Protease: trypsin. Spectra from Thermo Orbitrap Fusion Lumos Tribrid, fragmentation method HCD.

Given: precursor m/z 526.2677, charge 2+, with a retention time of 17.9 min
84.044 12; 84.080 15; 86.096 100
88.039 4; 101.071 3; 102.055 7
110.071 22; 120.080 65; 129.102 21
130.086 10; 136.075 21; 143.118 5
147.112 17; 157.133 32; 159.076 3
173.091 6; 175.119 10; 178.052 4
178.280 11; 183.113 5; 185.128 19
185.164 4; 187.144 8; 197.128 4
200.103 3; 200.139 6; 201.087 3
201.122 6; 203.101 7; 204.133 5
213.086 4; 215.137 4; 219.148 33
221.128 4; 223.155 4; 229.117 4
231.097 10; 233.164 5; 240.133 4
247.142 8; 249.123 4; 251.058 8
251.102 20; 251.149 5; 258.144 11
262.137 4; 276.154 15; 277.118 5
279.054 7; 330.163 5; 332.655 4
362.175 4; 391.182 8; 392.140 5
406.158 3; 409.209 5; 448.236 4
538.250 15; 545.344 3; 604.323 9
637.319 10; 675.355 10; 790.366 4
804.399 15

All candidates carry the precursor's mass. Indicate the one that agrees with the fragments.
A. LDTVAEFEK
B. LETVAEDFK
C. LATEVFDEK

Candidate C. Looking at matched b and y ions, we get 4 for A, 3 for B and 6 for C.

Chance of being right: 0.99
Identified fragments: 84.044 imm(E-H2O), 84.080 imm(K-NH3), 86.096 imm(L/I), 88.039 imm(D), 102.055 imm(E), 120.080 imm(F), 129.102 y1-H2O, 130.086 y1-NH3, 147.112 y1, 157.133 a2, 173.091 internal AT, 185.128 b2, 201.122 internal EV-CO, 203.101 internal TE-CO, 213.086 internal TE-H2O, 219.148 internal VF-CO, 229.117 internal EV, 231.097 internal TE, 247.142 internal VF, 258.144 y2-H2O, 276.154 y2, 330.163 internal TEV, 391.182 y3, 538.250 y4, 637.319 y5